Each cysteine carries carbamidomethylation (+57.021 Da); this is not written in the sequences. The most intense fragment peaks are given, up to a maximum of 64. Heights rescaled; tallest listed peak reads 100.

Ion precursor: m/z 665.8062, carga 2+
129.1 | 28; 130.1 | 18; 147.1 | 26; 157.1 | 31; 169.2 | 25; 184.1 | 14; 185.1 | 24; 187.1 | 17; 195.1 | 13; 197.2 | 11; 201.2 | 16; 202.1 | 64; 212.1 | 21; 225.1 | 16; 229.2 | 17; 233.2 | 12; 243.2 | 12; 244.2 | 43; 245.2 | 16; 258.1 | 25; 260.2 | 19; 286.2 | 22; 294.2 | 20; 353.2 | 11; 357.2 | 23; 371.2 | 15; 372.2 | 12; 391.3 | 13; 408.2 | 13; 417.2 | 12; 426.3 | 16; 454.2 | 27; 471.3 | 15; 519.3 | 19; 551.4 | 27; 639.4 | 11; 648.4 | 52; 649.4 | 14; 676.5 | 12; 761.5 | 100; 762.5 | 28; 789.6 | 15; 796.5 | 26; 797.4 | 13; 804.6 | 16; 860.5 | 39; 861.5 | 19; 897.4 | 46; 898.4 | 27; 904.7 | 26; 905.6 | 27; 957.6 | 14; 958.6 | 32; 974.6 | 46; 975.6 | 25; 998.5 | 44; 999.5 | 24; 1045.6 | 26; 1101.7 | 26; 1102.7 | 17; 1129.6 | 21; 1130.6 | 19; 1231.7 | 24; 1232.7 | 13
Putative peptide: SNMTTMEEIFK (0.99)
Monoisotopic mass: 1329.5945 Da; Error: +2.5 ppm; Share of listed intensity explained: 27%; Protein match: Phosphoenolpyruvate phosphomutase (Nmar_0160, A9A1T5); Species: Nitrosopumilus maritimus; Observed mass: 1329.598 Da
Marked peaks: y1 = 147.1; y2 = 294.2; y6 = 796.5; y7 = 897.4; y8 = 998.5; y9 = 1129.6; b2 = 202.1; y1-H2O = 129.1; y4-NH3 = 519.3; b2-H2O = 184.1; b2-NH3 = 185.1; b4-NH3 = 417.2; y6 13C = 797.4; y7 13C = 898.4; y8 13C = 999.5

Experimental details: This sample is of Nitrosopumilus maritimus SCM1 origin. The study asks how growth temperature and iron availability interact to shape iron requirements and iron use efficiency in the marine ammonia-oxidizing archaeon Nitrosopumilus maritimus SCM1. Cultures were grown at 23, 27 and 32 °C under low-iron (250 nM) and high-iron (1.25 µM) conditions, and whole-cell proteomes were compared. Sample conditions: strain: SCM1; material: whole cells; medium: trace metal clean medium with 1 mM ammonia. Protease: trypsin. Instrument for these spectra: Orbitrap Fusion. Fragment masses are of low resolution, good to about 0.5 m/z.